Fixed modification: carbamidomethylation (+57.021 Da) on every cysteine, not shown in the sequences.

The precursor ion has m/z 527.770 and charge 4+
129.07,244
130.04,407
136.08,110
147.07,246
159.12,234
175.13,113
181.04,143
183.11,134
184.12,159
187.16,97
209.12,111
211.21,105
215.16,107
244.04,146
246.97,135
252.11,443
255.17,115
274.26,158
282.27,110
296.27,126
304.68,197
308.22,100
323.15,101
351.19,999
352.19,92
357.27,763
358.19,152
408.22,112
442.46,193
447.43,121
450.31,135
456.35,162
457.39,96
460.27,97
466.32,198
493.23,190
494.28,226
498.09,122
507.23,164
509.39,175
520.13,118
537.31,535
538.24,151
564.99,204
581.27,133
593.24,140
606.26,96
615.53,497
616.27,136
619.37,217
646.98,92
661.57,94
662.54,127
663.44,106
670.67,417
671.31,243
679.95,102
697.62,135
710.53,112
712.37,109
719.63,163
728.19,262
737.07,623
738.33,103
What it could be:
1. (carb)-HAVWVDQTDEHKYVPLK (90%)
Modified residues: carbamylation on the N-terminus | Chemical formula: C96H142N26O28 | Explained intensity: 48% | Backbone bonds with an ion: 12 of 16 | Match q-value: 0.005 | Observed mass: 2107.051 Da | Stretches of unproven order: D6-Q7, E10-K12, P15-L16
Assignments: 147.07 [y(1)], 357.27 [y(3)], 456.35 [y(4)], 619.37 [y(5)], 507.23 [y(8)++], 564.99 [y(9)++], 615.53 [y(10)++], 737.07 [y(12)++], 181.04 [b(1)], 252.11 [b(2)], 351.19 [b(3)], 537.31 [b(4)], 129.07 [y(1)-H2O], 323.15 [a(3)], 136.08 [immonium Y], 159.12 [immonium W], 352.19 [b(3) isotope], 358.19 [y(3) isotope], 538.24 [b(4) isotope]

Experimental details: The study's record names Rhizobium sp. Leaf68 and Sphingomonas sp. Leaf257. Two leaf commensal bacteria, Sphingomonas Leaf257 and Rhizobium Leaf68, were recovered from Arabidopsis phyllosphere after mono- or co-colonization and their proteomes compared. Growth on agar served as a reference to in planta conditions. The aim was to test whether co-occurrence shifts proteome allocation. For digestion, trypsin was used. Spectra were acquired by HCD fragmentation; the instrument was Orbitrap Fusion. Fragments were measured at unit resolution, so match them within 0.5 m/z.